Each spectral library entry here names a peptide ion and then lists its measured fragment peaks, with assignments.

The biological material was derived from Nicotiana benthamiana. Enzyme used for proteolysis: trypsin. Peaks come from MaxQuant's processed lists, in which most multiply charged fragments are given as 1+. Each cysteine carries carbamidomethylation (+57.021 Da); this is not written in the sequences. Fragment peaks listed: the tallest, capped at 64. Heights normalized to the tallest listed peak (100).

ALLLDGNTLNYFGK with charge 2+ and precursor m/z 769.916
101.071 10
110.071 8
120.081 29 imm(F)
129.102 22 y1-H2O
136.076 20 imm(Y)
147.113 15 y1
157.133 57 a2
159.091 16
173.128 9
175.119 18
183.149 11
185.128 97 b2
199.180 28 internal LL-CO
201.123 11
204.134 19 y2
211.144 11
211.181 17
227.175 19 internal LL
233.165 12
239.176 12
253.191 13
261.160 29
270.109 13
286.139 14 internal LDG
298.212 69 b3
323.135 15
341.145 32
342.202 10 internal LLD
351.203 20 y3
355.197 16
357.176 9
383.191 21
440.214 12
442.276 19
497.280 10
514.265 16 y4
523.253 25
541.261 10
571.319 10
612.306 11 y11-H2O(2+)
628.308 19 y5
636.335 8
684.404 12
726.388 28
741.392 12 y6
755.440 17
785.416 50
842.436 13 y7
884.485 43
898.498 8
956.492 10
973.467 10
997.570 18
1013.502 50 y9
1082.590 26
1098.614 41
1111.504 13 y10-NH3
1128.530 100 y10
1186.585 9
1223.603 9 y11-H2O
1241.614 64 y11
1299.664 12
1354.707 20 y12
1807.982 15
Reliability: near certain

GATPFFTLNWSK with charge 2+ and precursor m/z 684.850
101.071 4 a2
102.055 3
120.081 19 imm(F)
129.066 4 b2
129.102 5 y1-H2O
130.065 4
136.075 4
147.112 6 y1
159.092 10 imm(W)
171.113 3 internal TP-CO
175.119 6
181.097 4 internal TP-H2O
184.108 5
185.092 7
188.070 16
199.107 3 internal TP
199.180 6
201.123 3
205.097 21
215.139 4 internal TL
217.133 24 internal PF-CO
227.175 5
230.113 11 b3
234.145 7 y2
235.107 3
245.128 17 internal PF
262.118 16
263.103 22
310.213 3
328.166 4
348.191 3
349.151 8
376.186 23
392.195 3 internal PFF
420.223 7 y3
459.223 5
475.238 3
477.232 3
489.270 3
524.282 3
534.267 10 y4
545.817 3
555.829 5
572.307 5
581.304 16
590.313 3
647.351 10 y5
668.335 41
748.398 27 y6
781.419 32
882.467 72
895.466 59 y7
977.545 4
995.550 33
1042.533 33 y8
1108.636 6
1110.652 3
1121.571 4 y9-H2O
1139.587 100 y9
1222.624 18 y10-H2O
1223.656 3
1240.636 10 y10
1350.684 7
1368.779 8
Reliability: near certain

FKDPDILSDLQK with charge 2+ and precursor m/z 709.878
101.071 4 imm(Q)
120.081 22 imm(F)
129.102 84 y1-H2O
130.086 4 y1-NH3
136.075 4
147.113 10 y1
159.076 2
159.091 3
173.128 3 internal LS-CO
175.119 3
185.164 3
199.108 3
199.180 6 internal IL-CO
201.123 3 internal LS
207.112 3
213.086 2 internal DP
215.139 3
226.118 2
227.175 4 internal IL
228.134 2
231.149 4
233.165 3
235.107 2
243.133 3
244.128 4 internal KD
249.124 3
258.143 5 y2-NH3
272.124 12
272.172 6
275.171 3 y2
276.170 31 b2
326.171 2 internal PDI
328.114 3 internal DPD
373.187 4 b3-H2O
374.241 2
388.255 6 y3
391.197 40 b3
441.197 3 internal DPDI
503.282 3 y4
554.281 3
590.314 11 y5
603.276 2 b5
641.313 5 internal PDILSD
703.398 15 y6
716.359 4 b6
754.396 3
756.334 3
816.481 12 y7
829.443 3 b7
869.426 3
888.513 3
931.503 6 y8
932.493 3
958.484 2
1011.536 2 y9-NH3
1028.560 100 y9
1031.504 4 b9
1125.570 4 y10-H2O
1143.587 65 y10
1177.620 2
1191.628 3
1271.683 14 y11
1272.644 2 b11
1418.751 54 parent
Reliability: near certain